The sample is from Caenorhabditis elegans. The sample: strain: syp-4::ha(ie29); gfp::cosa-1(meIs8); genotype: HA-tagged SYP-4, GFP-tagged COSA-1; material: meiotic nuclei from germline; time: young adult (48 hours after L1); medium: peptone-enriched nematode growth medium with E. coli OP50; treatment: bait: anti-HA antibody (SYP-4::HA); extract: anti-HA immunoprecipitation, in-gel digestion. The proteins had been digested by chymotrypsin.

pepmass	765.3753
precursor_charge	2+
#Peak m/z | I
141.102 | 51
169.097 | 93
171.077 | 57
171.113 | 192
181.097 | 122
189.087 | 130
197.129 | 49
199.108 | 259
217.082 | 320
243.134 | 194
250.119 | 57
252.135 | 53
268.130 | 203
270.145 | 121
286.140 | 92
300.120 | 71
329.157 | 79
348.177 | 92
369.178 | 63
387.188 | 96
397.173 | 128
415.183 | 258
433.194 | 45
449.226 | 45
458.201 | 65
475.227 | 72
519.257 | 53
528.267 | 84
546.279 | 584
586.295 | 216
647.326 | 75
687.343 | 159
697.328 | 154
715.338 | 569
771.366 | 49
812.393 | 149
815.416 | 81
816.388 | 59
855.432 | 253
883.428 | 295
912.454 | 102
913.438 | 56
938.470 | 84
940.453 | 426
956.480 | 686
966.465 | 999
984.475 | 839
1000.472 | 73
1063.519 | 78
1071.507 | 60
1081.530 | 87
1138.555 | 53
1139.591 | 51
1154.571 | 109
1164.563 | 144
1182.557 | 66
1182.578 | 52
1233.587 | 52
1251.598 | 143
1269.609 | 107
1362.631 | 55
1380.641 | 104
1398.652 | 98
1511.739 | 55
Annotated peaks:
348.177  y3 +SEL
449.226  y4 +T
546.279  y5 +P
647.326  y6 +T
815.416  y8 +PA
329.157  b3 +GDR
458.201  b4 +E
586.295  b5 +K
715.338  b6 +E
812.393  b7 +P
883.428  b8 +A
984.475  b9 +T
1081.530  b10 +P
1182.578  b11 +T
1269.609  b12 +S
1398.652  b13 +E
243.134  y2-H2O
528.267  y5-H2O
697.328  b6-H2O
966.465  b9-H2O
1063.519  b10-H2O
1164.563  b11-H2O
1251.598  b12-H2O
1380.641  b13-H2O
687.343  a6
855.432  a8
956.480  a9
141.102  int. PA-CO
169.097  int. PA
171.077  int. TS-H2O
171.113  int. TP-CO
181.097  int. TP-H2O
189.087  int. TS
199.108  int. TP
217.082  int. SE
252.135  int. PAT-H2O
268.130  int. PTS-H2O
270.145  int. PAT
286.140  int. PTS
369.178  int. EKE-H2O
387.188  int. EKE
415.183  int. PTSE
Candidate: GDREKEPATPTSEL
Probability: 99%
Runners-up: n/a
Mods: none
Molecular formula: C63H104N18O26
Theoretical neutral mass: 1528.7369 Da
Precursor mass error: -0.6 ppm
From protein: Small-subunit processome Utp12 domain-containing protein (CELE_T10B5.3, O76407)
Protein's organism: Caenorhabditis elegans
Neutral mass: 1528.736 Da